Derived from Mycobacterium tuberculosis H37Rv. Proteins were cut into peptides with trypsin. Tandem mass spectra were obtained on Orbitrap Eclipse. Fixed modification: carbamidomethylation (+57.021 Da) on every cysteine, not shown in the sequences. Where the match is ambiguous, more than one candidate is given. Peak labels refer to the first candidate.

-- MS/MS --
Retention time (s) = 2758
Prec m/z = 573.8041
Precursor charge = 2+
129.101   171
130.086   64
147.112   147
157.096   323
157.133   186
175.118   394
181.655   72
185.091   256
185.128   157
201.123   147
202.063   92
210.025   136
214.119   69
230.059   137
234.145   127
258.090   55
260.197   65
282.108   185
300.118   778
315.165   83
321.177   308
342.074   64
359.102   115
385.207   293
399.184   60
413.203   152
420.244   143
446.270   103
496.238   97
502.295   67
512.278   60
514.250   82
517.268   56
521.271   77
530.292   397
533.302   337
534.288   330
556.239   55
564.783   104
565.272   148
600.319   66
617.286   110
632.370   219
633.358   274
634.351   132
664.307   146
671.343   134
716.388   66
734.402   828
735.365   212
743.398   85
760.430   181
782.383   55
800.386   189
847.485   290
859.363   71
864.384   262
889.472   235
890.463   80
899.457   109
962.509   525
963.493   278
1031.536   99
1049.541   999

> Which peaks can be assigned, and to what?
147.112 (y1 +K) | 234.145 (y2 +S) | 321.177 (y3 +S) | 420.244 (y4 +V) | 534.288 (y5 +N) | 633.358 (y6 +V) | 734.402 (y7 +T) | 847.485 (y8 +I) | 962.509 (y9 +D) | 1049.541 (y10 +S) | 185.091 (b2 +PS) | 300.118 (b3 +D) | 413.203 (b4 +I) | 514.250 (b5 +T) | 129.101 (y1-H2O) | 130.086 (y1-NH3) | 716.388 (y7-H2O) | 1031.536 (y10-H2O) | 282.108 (b3-H2O) | 496.238 (b5-H2O) | 157.096 (a2) | 385.207 (a4) | 201.123 (internal TV) | 214.119 (internal VN) | 315.165 (internal TVN)

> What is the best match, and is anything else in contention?
PSDITVNVSSK
Certainty: near certain

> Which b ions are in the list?
b2, b3, b4 and b5.